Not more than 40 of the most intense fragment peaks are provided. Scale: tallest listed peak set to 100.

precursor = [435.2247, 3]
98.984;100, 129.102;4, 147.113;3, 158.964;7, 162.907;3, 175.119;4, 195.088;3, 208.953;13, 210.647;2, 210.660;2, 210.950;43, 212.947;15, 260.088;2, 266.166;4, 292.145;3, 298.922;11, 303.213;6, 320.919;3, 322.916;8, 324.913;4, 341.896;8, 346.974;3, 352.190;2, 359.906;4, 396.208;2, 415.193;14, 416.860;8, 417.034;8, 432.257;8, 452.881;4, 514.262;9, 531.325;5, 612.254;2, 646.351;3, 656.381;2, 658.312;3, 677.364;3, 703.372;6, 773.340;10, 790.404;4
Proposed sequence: REEVSGDVEKR (99%)
PTMs: none
Elemental formula: C52H90N18O21
Calculated mass: 1302.6528 Da
Explained intensity: 24%
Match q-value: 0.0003
Protein match: AAA family ATPase, CDC48 subfamily (cdc48-5, A0A060HSK4)
Position in protein: 295-305
Ion assignments:
98.984;100 ?, 129.102;4 ?, 147.113;3 ?, 158.964;7 ?, 162.907;3 ?, 175.119;4 y1, 195.088;3 ?, 208.953;13 ?, 210.647;2 ?, 210.660;2 ?, 210.950;43 ?, 212.947;15 ?, 260.088;2 internal SGD, 266.166;4 y4(2+), 292.145;3 b5-H2O(2+), 298.922;11 ?, 303.213;6 y2, 320.919;3 ?, 322.916;8 ?, 324.913;4 ?, 341.896;8 ?, 346.974;3 ?, 352.190;2 y6(2+), 359.906;4 ?, 396.208;2 ?, 415.193;14 b3, 416.860;8 ?, 417.034;8 ?, 432.257;8 y3, 452.881;4 ?, 514.262;9 b4, 531.325;5 y4, 612.254;2 ?, 646.351;3 y5, 656.381;2 ?, 658.312;3 b6, 677.364;3 ?, 703.372;6 y6, 773.340;10 b7, 790.404;4 y7

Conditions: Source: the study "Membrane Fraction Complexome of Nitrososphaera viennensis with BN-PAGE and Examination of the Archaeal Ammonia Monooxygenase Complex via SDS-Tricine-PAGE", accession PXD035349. The sample originates from Nitrososphaera viennensis EN76. The sample: strain: EN76; material: membrane fraction; medium: freshwater medium with ammonium chloride and pyruvate; setting: continuous bioreactor culture; extract: n-dodecyl-beta-D-maltoside solubilised membrane proteins, gel bands. Protease: trypsin. Measurements were performed with Q Exactive HF as the instrument. The software merged each recognised isotope cluster into one peak at charge 1.